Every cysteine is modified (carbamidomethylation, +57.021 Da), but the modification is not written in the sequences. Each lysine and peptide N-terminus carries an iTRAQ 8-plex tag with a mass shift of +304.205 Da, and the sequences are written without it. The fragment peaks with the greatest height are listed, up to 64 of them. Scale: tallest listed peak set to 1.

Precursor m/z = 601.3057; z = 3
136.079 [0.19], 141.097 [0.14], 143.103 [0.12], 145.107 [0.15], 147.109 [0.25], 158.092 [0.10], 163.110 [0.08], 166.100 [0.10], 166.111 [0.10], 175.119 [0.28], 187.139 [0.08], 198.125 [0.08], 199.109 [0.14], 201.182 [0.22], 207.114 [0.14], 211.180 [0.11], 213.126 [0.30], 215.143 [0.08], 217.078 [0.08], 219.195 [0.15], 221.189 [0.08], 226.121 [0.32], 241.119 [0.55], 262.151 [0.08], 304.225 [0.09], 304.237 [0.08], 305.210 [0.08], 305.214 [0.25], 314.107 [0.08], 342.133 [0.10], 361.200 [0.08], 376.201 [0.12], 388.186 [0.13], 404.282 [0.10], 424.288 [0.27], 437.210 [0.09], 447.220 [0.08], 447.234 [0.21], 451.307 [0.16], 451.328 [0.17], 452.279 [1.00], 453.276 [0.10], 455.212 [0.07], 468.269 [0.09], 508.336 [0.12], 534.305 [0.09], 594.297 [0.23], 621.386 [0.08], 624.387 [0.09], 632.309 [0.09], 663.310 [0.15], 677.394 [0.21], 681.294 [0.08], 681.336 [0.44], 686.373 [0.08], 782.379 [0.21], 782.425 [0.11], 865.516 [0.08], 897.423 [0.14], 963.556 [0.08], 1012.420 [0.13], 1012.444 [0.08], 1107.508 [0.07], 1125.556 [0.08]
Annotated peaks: [(175.119, "y1"), (262.151, "y2"), (376.201, "y3"), (447.234, "y4"), (594.297, "y5"), (681.336, "y6"), (782.379, "y7"), (897.423, "y8"), (1012.444, "y9"), (452.279, "b1"), (677.394, "b3"), (158.092, "y1-NH3"), (663.310, "y6-H2O"), (1107.508, "y10-H2O"), (424.288, "a1"), (305.214, "cleaved tag")]
Leading candidate: FPQLDDTSFANSR (confident)
Chemical formula: C72[13C]7H120N21[15N]O26
Calculated mass: 1800.8949 Da
Precursor mass error: +0.2 ppm
Explained intensity: 39%
Bonds covered: 11 of 12
Protein: Fatty acid synthase (FASN, A0ABI7YDG3)
Order taken from the database: P2-Q3

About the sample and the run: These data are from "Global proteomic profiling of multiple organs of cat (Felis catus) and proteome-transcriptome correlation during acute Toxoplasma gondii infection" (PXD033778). This sample is of Felis catus origin. The sample: time: 7 days post-infection. Protein cleavage by trypsin. The instrument in this experiment was TripleTOF 5600.